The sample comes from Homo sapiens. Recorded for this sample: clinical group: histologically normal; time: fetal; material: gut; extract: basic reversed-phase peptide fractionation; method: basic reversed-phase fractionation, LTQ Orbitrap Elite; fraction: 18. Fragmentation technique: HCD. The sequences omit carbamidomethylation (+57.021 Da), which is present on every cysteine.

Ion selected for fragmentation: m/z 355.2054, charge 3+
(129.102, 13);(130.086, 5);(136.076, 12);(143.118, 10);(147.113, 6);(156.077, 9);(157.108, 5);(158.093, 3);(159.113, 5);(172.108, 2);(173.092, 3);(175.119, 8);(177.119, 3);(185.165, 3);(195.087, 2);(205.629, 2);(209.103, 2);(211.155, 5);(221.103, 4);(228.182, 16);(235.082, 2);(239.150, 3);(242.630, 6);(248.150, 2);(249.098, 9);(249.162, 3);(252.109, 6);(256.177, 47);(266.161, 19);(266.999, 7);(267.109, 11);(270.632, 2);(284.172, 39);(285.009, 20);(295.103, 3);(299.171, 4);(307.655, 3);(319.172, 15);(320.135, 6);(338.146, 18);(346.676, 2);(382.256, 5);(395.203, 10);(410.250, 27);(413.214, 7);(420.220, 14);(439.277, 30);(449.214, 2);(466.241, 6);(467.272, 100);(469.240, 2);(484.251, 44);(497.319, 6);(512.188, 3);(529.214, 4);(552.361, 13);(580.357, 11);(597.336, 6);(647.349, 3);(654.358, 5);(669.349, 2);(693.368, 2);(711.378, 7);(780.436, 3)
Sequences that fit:
1. RVPGGLAEHK [99%]
Modified residues: none
Theoretical neutral mass: 1062.5934 Da
From protein: Decorin (DCN, P07585)
Species: Homo sapiens
Measured neutral mass: 1062.594 Da
Peak labels: 147.113 -> y1, 284.172 -> y2, 413.214 -> y3, 484.251 -> y4, 242.630 -> y4++, 597.336 -> y5, 299.171 -> y5++, 654.358 -> y6, 711.378 -> y7, 256.177 -> b2, 177.119 -> b3++, 410.250 -> b4, 205.629 -> b4++, 467.272 -> b5, 580.357 -> b6, 780.436 -> b8, 129.102 -> y1-H2O, 130.086 -> y1-NH3, 266.161 -> y2-H2O, 395.203 -> y3-H2O, 466.241 -> y4-H2O, 319.172 -> y6-NH3++, 693.368 -> y7-H2O, 239.150 -> b2-NH3, 228.182 -> a2, 382.256 -> a4, 439.277 -> a5, 552.361 -> a6, 249.098 -> internal-EH-H2O, 267.109 -> internal-EH, 320.135 -> internal-AEH-H2O, 338.146 -> internal-AEH